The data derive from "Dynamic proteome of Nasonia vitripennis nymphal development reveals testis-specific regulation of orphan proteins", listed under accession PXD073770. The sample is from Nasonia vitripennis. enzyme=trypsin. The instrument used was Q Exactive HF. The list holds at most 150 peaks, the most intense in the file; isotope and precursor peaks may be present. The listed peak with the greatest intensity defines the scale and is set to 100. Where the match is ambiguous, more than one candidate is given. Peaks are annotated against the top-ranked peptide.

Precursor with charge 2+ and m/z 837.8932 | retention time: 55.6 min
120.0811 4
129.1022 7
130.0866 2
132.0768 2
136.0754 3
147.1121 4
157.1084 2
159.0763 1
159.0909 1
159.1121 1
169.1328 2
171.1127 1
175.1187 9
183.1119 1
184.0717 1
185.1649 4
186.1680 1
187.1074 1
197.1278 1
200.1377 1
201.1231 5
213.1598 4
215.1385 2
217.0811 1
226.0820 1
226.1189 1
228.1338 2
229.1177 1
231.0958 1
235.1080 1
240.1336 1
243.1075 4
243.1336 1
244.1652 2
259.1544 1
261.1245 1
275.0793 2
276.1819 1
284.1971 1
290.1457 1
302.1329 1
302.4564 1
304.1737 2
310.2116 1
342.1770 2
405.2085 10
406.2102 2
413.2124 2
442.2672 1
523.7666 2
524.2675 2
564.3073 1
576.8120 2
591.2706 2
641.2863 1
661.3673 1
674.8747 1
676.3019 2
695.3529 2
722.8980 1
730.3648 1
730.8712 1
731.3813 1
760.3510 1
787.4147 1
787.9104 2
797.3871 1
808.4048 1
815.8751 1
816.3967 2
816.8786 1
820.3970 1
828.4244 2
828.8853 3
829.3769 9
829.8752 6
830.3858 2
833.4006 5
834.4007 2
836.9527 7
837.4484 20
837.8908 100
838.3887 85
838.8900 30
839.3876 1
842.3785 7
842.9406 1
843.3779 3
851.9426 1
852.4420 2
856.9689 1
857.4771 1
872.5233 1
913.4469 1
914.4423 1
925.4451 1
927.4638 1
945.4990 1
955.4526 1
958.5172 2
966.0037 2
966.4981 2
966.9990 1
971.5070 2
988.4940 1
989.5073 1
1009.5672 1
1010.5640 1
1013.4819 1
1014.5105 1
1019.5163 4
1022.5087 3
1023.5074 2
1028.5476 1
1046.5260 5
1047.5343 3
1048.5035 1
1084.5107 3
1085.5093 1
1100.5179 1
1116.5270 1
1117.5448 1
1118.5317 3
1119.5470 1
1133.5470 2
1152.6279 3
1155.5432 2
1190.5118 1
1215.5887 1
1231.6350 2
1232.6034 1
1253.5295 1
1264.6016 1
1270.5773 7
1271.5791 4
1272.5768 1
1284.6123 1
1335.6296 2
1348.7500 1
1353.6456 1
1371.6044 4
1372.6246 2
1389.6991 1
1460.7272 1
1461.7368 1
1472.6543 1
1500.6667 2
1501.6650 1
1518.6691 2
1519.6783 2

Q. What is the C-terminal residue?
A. Arginine [R].

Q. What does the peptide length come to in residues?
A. Its length is 13 residues.

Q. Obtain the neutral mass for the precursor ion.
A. First m/z − 1.00728, then × 2: 1673.772 Da.

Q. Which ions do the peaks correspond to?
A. {"175.12": "y1", "405.21": "y3", "591.27": "y5", "833.40": "y7", "1518.67": "y12", "304.17": "b2", "842.38": "b6", "955.45": "b7", "1084.51": "b8", "1155.54": "b9", "1270.58": "b10", "1371.60": "b11", "1500.67": "b12", "157.11": "y1-H2O", "1253.53": "b10-NH3", "276.18": "a2", "927.46": "a7", "828.89": "p-H2O^2", "829.38": "p-NH3^2", "837.89": "p^2", "120.08": "immonium F", "136.08": "immonium Y", "406.21": "y3+i", "829.88": "p-NH3^2+i", "834.40": "y7+i", "838.39": "p^2+i", "838.89": "p^2+2i", "839.39": "p^2+3i", "843.38": "b6+i", "1085.51": "b8+i", "1271.58": "b10+i", "1272.58": "b10+2i", "1501.67": "b12+i", "1519.68": "y12+i"}

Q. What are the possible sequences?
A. RFPYYDIEADTER [99%]

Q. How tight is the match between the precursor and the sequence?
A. The error is +2.0 ppm relative to the theoretical m/z of 837.8916.

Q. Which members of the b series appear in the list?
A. b2, b6, b7, b8, b9, b10, b11 and b12.